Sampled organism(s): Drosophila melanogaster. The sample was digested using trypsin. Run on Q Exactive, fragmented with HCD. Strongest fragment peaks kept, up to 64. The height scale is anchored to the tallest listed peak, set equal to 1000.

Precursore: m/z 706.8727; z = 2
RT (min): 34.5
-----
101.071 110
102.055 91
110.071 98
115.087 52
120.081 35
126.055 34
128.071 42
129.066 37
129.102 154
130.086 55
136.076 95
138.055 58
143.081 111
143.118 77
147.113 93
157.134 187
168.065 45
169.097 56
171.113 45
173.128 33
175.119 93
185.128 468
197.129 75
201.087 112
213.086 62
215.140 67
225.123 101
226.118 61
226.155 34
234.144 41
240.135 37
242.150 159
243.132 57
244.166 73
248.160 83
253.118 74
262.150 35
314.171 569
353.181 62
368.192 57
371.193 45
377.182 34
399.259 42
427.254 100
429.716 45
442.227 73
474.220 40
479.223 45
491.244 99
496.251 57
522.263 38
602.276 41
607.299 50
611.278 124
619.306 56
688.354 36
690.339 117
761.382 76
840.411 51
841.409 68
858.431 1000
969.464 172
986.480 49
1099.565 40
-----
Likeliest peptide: LAELQPAAQQDTK (0.99)
Modifications: none
Precursor error: +0.1 ppm
Backbone bonds with an ion: 10 of 12
Neutral mass: 1411.731 Da
Residues whose order the peaks leave open: L1-A2, Q10-D11
Assigned peaks:
-----
101.071 110 [imm Q]
102.055 91 [imm E]
110.071 98 [?]
115.087 52 [int(AA-CO)]
120.081 35 [?]
126.055 34 [?]
128.071 42 [?]
129.066 37 [?]
129.102 154 [y(1)-H2O]
130.086 55 [y(1)-NH3]
136.076 95 [?]
138.055 58 [?]
143.081 111 [int(AA)]
143.118 77 [?]
147.113 93 [y(1)]
157.134 187 [a(2)]
168.065 45 [?]
169.097 56 [int(PA)]
171.113 45 [?]
173.128 33 [?]
175.119 93 [?]
185.128 468 [b(2)]
197.129 75 [?]
201.087 112 [int(AE)]
213.086 62 [?]
215.140 67 [int(EL-CO)]
225.123 101 [int(EL-H2O)]
226.118 61 [int(QP)]
226.155 34 [?]
234.144 41 [?]
240.135 37 [int(PAA)]
242.150 159 [int(LQ)]
243.132 57 [int(EL)]
244.166 73 [?]
248.160 83 [y(2)]
253.118 74 [?]
262.150 35 [?]
314.171 569 [b(3)]
353.181 62 [int(ELQ-H2O)]
368.192 57 [int(QPAA)]
371.193 45 [int(ELQ)]
377.182 34 [?]
399.259 42 [a(4)]
427.254 100 [b(4)]
429.716 45 [y(8)++]
442.227 73 [int(AELQ)]
474.220 40 [y(4)-NH3]
479.223 45 [?]
491.244 99 [y(4)]
496.251 57 [int(PAAQQ)]
522.263 38 [?]
602.276 41 [y(5)-NH3]
607.299 50 [?]
611.278 124 [int(PAAQQD)]
619.306 56 [y(5)]
688.354 36 [?]
690.339 117 [y(6)]
761.382 76 [y(7)]
840.411 51 [y(8)-H2O]
841.409 68 [y(8)-NH3]
858.431 1000 [y(8)]
969.464 172 [y(9)-NH3]
986.480 49 [y(9)]
1099.565 40 [y(10)]
-----